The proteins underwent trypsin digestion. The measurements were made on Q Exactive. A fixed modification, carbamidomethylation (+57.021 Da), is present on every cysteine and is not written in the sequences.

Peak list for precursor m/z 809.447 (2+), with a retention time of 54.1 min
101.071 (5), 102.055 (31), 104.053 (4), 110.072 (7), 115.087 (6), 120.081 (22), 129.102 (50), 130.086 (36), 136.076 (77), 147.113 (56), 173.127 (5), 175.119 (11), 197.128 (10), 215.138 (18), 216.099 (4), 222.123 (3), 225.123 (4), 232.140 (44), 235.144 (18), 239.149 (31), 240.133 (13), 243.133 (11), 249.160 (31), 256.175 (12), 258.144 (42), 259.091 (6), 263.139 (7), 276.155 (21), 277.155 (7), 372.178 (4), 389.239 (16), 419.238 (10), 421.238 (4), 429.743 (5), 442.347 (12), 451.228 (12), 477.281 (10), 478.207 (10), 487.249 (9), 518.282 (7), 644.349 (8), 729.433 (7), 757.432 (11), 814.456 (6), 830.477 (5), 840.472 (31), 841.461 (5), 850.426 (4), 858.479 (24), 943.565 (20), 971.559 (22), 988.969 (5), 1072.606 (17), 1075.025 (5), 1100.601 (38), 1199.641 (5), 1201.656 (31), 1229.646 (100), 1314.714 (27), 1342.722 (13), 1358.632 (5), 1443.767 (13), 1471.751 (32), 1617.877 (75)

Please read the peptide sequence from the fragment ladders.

The neutral mass calculated from the precursor m/z 809.447 and charge 2+ is 1616.879 Da.

With water plus a proton (19.018) as the starting point, the y ladder from the C-terminus reads:
y1 147.113: +128.095 = K
y2 276.155: +129.042 = E
y3 389.239: +113.084 = L/I
y4 518.282: +129.043 = E
y 1199.641: +681.359 = an open gap
Remainder from the last y ion to MH+: 418.25 = an open gap

Reading the b ions from the N-terminus, with a proton (1.007) as the start:
b2 256.175: +255.168 = possibly R + V
b3 419.238: +163.063 = Y
b5 644.349: +225.111 = possibly P + Q
b6 757.432: +113.083 = L/I
b7 858.479: +101.047 = T
b8 971.559: +113.080 = L/I
b9 1100.601: +129.042 = E
b10 1229.646: +129.045 = E
b11 1342.722: +113.076 = L/I
b12 1471.751: +129.029 = E
Difference between MH+ less water and the last b ion: 128.13 = K

From these steps alone: (255.168 Da)Y(225.111 Da)LTLEELEK. I and L are not distinguished.

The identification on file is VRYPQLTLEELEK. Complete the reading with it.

255.168 Da is VR, whose residues add up to 255.170.
225.111 Da is PQ, whose residues add up to 225.111.
Its calculated mass is 1616.877 Da, and the precursor gives 1616.879.

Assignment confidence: almost certain
Identified fragments:
- y1, 147.113
- y2, 276.155
- y3, 389.239
- y4, 518.282
- y10, 1199.641
- b2, 256.175
- b3, 419.238
- b5, 644.349
- b6, 757.432
- b7, 858.479
- b7^2+, 429.743
- b8, 971.559
- b9, 1100.601
- b10, 1229.646
- b11, 1342.722
- b12, 1471.751
- y1-H2O, 129.102
- y1-NH3, 130.086
- y2-H2O, 258.144
- b2-NH3, 239.149
- b7-H2O, 840.472
- b7-NH3, 841.461
- b7-NH3^2+, 421.238
- b8-H2O^2+, 477.281
- a6, 729.433
- a8, 943.565
- a9, 1072.606
- a10, 1201.656
- a12, 1443.767
- prec, 1617.877
- internal LT-H2O, 197.128
- internal LT, 215.138
- internal LE-H2O, 225.123
- internal LE, 243.133
- internal EE, 259.091
- internal LEE, 372.178
- immonium Q, 101.071
- immonium E, 102.055
- immonium Y, 136.076